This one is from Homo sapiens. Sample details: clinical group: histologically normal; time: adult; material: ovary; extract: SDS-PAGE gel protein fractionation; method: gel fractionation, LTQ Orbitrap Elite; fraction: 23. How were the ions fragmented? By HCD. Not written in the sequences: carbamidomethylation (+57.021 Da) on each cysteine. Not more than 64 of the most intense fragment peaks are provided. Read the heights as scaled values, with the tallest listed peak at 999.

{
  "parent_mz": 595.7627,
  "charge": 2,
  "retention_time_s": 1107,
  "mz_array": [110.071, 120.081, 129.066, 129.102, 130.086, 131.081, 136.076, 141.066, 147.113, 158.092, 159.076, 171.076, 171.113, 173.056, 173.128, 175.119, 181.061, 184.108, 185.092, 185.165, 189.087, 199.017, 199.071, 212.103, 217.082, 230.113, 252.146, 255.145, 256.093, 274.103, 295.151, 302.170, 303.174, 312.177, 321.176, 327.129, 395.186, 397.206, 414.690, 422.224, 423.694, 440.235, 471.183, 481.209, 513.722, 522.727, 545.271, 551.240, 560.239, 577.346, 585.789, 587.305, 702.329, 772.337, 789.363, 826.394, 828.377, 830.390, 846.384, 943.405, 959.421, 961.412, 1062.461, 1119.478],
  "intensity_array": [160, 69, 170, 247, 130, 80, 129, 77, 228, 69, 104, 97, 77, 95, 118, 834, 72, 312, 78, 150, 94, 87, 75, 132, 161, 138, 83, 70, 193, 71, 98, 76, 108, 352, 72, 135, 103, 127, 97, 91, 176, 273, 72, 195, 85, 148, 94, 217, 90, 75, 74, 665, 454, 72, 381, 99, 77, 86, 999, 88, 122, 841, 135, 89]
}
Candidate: AGTDGSDFQHR, probability 99%
Modifications: none
Formula: C48H71N17O19
Theoretical neutral mass: 1189.5112 Da
Precursor mass error: -0.3 ppm
Protein match: Protein jagunal homolog 1 (JAGN1, Q8N5M9)
Location: 10-20
Organism: Homo sapiens
Measured neutral mass: 1189.511 Da
Fragment matches:
110.07: imm H
120.08: imm F
129.07: b2
131.08: int GT-CO
141.07: int GT-H2O
158.09: y1-NH3
159.08: int GT
173.06: int DG
175.12: y1
189.09: int TD-CO
199.07: int TD-H2O
212.10: b3-H2O
217.08: int TD
230.11: b3
256.09: int GTD-H2O
274.10: int GTD
295.15: y2-NH3
312.18: y2
327.13: b4-H2O
395.19: y6^2
414.69: y7-H2O^2
422.22: y3-H2O
423.69: y7^2
440.24: y3
471.18: b6-H2O
481.21: y8^2
522.73: y9-H2O^2
551.24: y10-H2O^2
560.24: y10^2
587.31: y4
702.33: y5
772.34: y6-NH3
789.36: y6
828.38: y7-H2O
846.38: y7
943.41: y8-H2O
961.41: y8
1062.46: y9
1119.48: y10